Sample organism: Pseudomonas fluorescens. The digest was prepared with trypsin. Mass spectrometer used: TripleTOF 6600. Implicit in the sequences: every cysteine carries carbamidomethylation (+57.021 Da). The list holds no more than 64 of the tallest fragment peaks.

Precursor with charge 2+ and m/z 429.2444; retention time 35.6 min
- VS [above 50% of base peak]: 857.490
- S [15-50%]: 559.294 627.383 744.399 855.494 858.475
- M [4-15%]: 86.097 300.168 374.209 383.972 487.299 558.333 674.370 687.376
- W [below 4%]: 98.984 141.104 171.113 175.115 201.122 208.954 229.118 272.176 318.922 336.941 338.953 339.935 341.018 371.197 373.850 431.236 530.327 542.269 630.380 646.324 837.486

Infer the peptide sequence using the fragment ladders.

With m/z 429.2444 and charge 2+, the precursor has a neutral mass of 856.474 Da.

The y series is read from the C-terminus and starts from water plus a proton (19.018):
y1 175.115: +156.097 = R
y3 374.209: +199.094 = a gap (could be A + Q, in either order)
y4 487.299: +113.090 = L/I
y5 558.333: +71.034 = A
y6 687.376: +129.043 = E
y7 744.399: +57.023 = G
How far from the last y ion to MH+? 113.08 = L/I

The b ladder begins at 1.007 (a proton) and is read from the N-terminus:
b2 171.113: +170.106 = a gap (could be A + V, or G + L/I, in either order)
b4 371.197: +200.084 = a gap (could be A + E, in either order)

What the steps support is LGEAL<gap 199.094>R; they leave the rest open. Read L as L or I.

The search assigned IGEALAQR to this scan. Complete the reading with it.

- AQ: calculated 199.096, observed 199.094
Its calculated mass is 856.477 Da, and the precursor gives 856.474.

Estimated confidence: 0.98
Peak identities:
86.097 imm. L/I
171.113 b2+
175.115 y1+
371.197 b4+
374.209 y3+
487.299 y4+
558.333 y5+
687.376 y6+
744.399 y7+